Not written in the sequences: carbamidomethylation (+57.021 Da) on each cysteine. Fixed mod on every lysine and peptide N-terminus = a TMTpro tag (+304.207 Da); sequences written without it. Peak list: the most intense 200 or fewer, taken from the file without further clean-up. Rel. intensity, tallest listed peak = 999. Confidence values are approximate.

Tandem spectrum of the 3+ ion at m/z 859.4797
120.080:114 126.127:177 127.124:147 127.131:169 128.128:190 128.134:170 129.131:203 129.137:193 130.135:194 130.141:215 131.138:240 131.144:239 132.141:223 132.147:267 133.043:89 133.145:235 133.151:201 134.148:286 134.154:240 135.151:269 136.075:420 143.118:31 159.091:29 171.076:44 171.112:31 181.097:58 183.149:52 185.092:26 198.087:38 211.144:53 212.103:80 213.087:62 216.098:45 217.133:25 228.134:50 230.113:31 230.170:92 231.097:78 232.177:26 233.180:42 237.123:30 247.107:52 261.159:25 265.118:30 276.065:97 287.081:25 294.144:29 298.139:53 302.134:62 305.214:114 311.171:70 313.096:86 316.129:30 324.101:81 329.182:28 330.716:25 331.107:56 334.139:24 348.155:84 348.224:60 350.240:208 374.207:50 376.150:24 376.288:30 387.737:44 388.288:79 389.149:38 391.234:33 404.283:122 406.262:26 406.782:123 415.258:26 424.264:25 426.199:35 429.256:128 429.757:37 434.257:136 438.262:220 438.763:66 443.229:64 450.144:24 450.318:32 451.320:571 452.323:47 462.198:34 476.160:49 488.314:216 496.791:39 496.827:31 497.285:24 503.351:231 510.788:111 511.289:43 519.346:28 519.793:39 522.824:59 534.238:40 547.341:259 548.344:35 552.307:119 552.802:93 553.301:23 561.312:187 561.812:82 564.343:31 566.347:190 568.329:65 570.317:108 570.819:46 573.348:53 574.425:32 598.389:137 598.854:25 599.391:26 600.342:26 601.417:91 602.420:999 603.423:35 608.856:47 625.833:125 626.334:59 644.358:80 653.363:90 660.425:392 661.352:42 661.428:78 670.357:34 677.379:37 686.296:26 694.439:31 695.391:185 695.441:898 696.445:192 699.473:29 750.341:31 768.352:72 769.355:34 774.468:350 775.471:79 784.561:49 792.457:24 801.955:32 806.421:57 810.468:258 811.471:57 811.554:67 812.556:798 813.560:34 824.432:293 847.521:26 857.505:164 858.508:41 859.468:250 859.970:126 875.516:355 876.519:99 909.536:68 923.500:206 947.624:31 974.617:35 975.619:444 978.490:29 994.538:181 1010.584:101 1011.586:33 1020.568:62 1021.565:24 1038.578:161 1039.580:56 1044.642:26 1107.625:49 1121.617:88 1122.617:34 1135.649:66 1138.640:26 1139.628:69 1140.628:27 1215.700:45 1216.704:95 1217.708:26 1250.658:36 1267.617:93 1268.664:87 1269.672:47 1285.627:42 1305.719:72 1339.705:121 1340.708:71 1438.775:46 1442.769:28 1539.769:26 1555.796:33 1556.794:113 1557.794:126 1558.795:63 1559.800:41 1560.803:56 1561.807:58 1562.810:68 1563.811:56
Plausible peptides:
- EIINTYTEAVQTVDPFK, 0.90
Modified residues: only the fixed ones; Calculated mass: 2575.4031 Da; Mass error: +5.5 ppm; Cleavages seen: 16 of 16; Organism: Homo sapiens; Neutral mass: 2575.417 Da; Stretches of unproven order: none
Fragment annotation: y3 at 695.441, y1 at 451.320, immonium Y at 136.075, b3 at 660.425, b5 at 875.516, b4 at 774.468, reporter ion at 134.148, reporter ion at 135.151, reporter ion at 132.147, b2 at 547.341, y4 at 810.468, reporter ion at 131.138, reporter ion at 134.154, reporter ion at 131.144, reporter ion at 133.145, reporter ion at 132.141, reporter ion at 130.141, reporter ion at 129.131, reporter ion at 133.151, reporter ion at 130.135, reporter ion at 129.137, y3 iso1 at 696.445, reporter ion at 128.128, y7-NH3++ at 561.312, reporter ion at 126.127, reporter ion at 128.134, reporter ion at 127.131, b5-H2O at 857.505, b6 at 1038.578, reporter ion at 127.124, y2 at 598.389, b1 at 434.257, b9 at 1339.705, tag ion at 305.214, immonium F at 120.080, y6 at 1010.584, b5 iso1 at 876.519, b7-H2O at 1121.617, b8 at 1268.664, y7-NH3++ iso1 at 561.812, b4 iso1 at 775.471, b3 iso1 at 661.428, b9 iso1 at 1340.708, int(INT-H2O) at 311.171, b7 at 1139.628, y5 at 909.536, int(TEA) at 302.134, b6-H2O at 1020.568, y3++ at 348.224, y4 iso1 at 811.471, b6 iso1 at 1039.580, b8 iso1 at 1269.672, y1 iso1 at 452.323, b10 at 1438.775, b5-H2O iso1 at 858.508, y6-H2O++ at 496.791, b8-H2O at 1250.658, b2 iso1 at 548.344, b7-H2O iso1 at 1122.617, y6 iso1 at 1011.586, int(INT) at 329.182, a2 at 519.346, b7 iso1 at 1140.628, y2 iso1 at 599.391, a1 at 406.262, y7 at 1138.640, a5 at 847.521, b6-H2O iso1 at 1021.565, y4-H2O at 792.457, y6-NH3++ at 497.285

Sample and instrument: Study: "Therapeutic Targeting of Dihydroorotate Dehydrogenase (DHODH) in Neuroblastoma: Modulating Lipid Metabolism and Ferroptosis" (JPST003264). Material from Homo sapiens was analysed. The study tests whether the multi-kinase inhibitor Regorafenib acts through DHODH inhibition in neuroblastoma. Proteomes of SK-N-BE(2)C cells treated with Regorafenib or DMSO were compared with DHODH shRNA knockdown and LacZ control cells, three biological replicates each. All samples were multiplexed in one TMTpro 18-plex set and fractionated. Sample details: strain: SK-N-BE(2)C; material: cells; medium: DMEM with 10% fetal bovine serum; mixed conditions: Regorafenib vs DMSO vehicle, DHODH shRNA knockdown vs LacZ control; fraction: fraction 7. The peptides come from proteins digested with trypsin. For these measurements the instrument was Orbitrap Fusion Lumos and fragmentation was done by HCD.